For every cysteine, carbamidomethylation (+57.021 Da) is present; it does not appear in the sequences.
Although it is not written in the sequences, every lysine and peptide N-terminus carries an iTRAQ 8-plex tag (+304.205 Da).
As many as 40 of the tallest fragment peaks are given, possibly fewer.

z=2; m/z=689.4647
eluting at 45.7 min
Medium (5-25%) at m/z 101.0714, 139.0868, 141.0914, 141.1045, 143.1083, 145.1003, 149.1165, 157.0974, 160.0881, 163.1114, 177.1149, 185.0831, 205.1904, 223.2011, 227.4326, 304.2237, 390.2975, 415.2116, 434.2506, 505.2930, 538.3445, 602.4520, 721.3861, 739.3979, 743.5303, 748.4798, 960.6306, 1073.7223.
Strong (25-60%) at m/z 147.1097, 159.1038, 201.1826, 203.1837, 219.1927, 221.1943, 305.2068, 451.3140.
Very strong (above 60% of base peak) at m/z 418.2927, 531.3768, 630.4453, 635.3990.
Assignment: ILVIPSK
Estimated confidence: 0.99
Elemental formula: C51[13C]14H116N14[15N]2O15 | Calculated monoisotopic mass: 1376.9216 Da | Intensity explained: 43% | Neutral mass: 1376.915 Da | Residues the ladder does not order: none
Explained peaks:
y1: 451.31
y2: 538.34
y3: 635.40
y4: 748.48
y6: 960.63
b1: 418.29
b2: 531.38
b3: 630.45
b4: 743.53
a1: 390.30
a3: 602.45

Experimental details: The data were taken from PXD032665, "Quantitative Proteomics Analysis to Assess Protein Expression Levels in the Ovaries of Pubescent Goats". Sample: Capra hircus. The sample: strain: Anhui white goat; material: ovary; itraq mix: prepubertal and pubertal ovaries. enzyme=trypsin. Spectrometer: Q Exactive HF.